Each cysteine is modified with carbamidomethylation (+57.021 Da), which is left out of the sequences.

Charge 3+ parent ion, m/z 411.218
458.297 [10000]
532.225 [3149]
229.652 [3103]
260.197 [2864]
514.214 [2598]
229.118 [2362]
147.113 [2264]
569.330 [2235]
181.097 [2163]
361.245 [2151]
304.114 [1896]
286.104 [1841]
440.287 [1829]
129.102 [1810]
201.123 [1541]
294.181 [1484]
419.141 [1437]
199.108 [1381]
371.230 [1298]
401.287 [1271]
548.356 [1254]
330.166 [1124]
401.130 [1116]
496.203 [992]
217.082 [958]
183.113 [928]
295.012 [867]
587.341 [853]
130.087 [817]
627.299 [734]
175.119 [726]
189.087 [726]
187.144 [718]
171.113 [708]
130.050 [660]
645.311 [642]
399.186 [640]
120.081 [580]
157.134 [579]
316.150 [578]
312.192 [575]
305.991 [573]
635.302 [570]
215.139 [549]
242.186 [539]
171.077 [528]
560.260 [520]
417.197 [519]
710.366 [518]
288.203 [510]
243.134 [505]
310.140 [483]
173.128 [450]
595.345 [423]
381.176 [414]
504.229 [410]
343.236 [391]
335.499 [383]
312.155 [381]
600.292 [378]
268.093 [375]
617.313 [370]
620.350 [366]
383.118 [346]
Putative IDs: {"LDTSDLEPTLK": 0.99}
Theoretical neutral mass: 1230.6343 Da; Bonds covered: 9 of 10; Neutral mass: 1230.632 Da; Stretches of unproven order: L1-D2
Assignments:
458.297 [10000] y4
532.225 [3149] b5
229.652 [3103] y4(2+)
260.197 [2864] y2
514.214 [2598] b5-H2O
229.118 [2362] b2
147.113 [2264] y1
569.330 [2235] y5-H2O
181.097 [2163] int(PT-H2O)
361.245 [2151] y3
304.114 [1896] int(DTS)
286.104 [1841] int(DTS-H2O)
440.287 [1829] y4-H2O
129.102 [1810] y1-H2O
201.123 [1541] a2
294.181 [1484] int(PTL-H2O)
419.141 [1437] int(DTSD)
199.108 [1381] int(PT)
371.230 [1298] n/a
401.287 [1271] n/a
548.356 [1254] n/a
330.166 [1124] b3
401.130 [1116] n/a
496.203 [992] n/a
217.082 [958] int(DT)
183.113 [928] n/a
295.012 [867] n/a
587.341 [853] y5
130.087 [817] y1-NH3
627.299 [734] b6-H2O
175.119 [726] n/a
189.087 [726] int(TS)
187.144 [718] int(TL-CO)
171.113 [708] int(PT-CO)
130.050 [660] n/a
645.311 [642] b6
399.186 [640] b4-H2O
120.081 [580] n/a
157.134 [579] n/a
316.150 [578] int(SDL)
312.192 [575] int(PTL)
305.991 [573] n/a
635.302 [570] n/a
215.139 [549] int(TL)
242.186 [539] y2-H2O
171.077 [528] int(TS-H2O)
560.260 [520] n/a
417.197 [519] b4
710.366 [518] n/a
288.203 [510] n/a
243.134 [505] int(LE)
310.140 [483] n/a
173.128 [450] n/a
595.345 [423] n/a
381.176 [414] n/a
504.229 [410] a5
343.236 [391] y3-H2O
335.499 [383] n/a
312.155 [381] b3-H2O
600.292 [378] n/a
268.093 [375] n/a
617.313 [370] a6
620.350 [366] n/a
383.118 [346] n/a

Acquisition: The origin of the sample is Homo sapiens. enzyme=trypsin. Note that fragmentation was by HCD.